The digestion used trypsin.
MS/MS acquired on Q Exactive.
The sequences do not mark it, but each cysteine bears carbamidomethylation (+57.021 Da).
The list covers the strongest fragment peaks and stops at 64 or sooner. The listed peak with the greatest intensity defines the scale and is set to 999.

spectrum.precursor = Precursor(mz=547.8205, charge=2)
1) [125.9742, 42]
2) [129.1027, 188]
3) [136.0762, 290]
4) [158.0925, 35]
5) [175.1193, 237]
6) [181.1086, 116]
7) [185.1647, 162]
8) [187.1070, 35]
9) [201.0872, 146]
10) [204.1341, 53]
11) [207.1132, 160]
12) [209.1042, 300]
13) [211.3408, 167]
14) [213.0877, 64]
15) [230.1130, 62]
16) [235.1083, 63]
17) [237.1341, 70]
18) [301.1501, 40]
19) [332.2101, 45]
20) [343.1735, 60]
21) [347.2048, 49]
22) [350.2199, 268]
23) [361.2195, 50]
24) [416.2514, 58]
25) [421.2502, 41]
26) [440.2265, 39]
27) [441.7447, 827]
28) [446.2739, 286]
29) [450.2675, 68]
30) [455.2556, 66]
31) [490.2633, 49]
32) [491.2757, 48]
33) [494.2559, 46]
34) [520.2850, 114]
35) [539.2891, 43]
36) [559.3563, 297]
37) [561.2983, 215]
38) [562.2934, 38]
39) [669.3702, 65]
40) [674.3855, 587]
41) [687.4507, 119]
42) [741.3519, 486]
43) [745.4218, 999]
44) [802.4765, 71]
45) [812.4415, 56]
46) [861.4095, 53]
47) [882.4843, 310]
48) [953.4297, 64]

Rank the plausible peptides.
LVHALAESVR
Probability: 0.99
Also possible: none

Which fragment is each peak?
* 745.4218 = y7
* 441.7447 = y8^2+
* 674.3855 = y6
* 882.4843 = y8
* 209.1042 = int HA
* 350.2199 = b3
* 175.1193 = y1
* 561.2983 = y5
* 185.1647 = a2
* 201.0872 = int AE
* 181.1086 = int HA-CO
* 237.1341 = int VH
* 361.2195 = y3
* 490.2633 = y4
* 491.2757 = y9^2+
* 332.2101 = b3-H2O
* 158.0925 = y1-NH3
* 187.1070 = int SV
Probable second peptide in the scan: RGEPVSDPDKIVTAR/3 at m/z 547.30, with b3 343.1735, y3 347.2048, b4 440.2265, y4 446.2739, y5 559.3563, y6 687.4507, b7 741.3519, y7 802.4765, b9 953.4297